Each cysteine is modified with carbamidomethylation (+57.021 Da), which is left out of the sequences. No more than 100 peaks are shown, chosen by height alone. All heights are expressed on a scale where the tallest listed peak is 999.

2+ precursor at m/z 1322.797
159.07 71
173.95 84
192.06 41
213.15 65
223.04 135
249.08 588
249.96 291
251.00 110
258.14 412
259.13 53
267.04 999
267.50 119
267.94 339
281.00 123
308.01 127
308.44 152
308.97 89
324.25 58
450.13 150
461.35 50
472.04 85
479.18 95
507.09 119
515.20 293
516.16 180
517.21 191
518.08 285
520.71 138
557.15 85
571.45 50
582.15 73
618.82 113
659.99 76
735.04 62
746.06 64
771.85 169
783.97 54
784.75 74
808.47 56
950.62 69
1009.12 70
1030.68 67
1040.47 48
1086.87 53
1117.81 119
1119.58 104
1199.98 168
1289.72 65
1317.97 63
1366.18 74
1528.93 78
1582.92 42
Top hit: not identified

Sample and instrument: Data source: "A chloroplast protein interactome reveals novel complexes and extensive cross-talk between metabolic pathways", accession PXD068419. Species sampled: Chlamydomonas reinhardtii. Recorded for this sample: material: cells; genotype: expressing Venus-3xFLAG-tagged chloroplast protein; treatment: anti-FLAG affinity purification; medium: TP medium, air bubbling, 150 umol photons m-2 s-1 light; extract: FLAG pull-down eluate, in-gel tryptic digest. Cleaved with trypsin. Mass spectrometer used: Orbitrap Fusion Lumos. Fragment masses are of low resolution, good to about 0.5 m/z.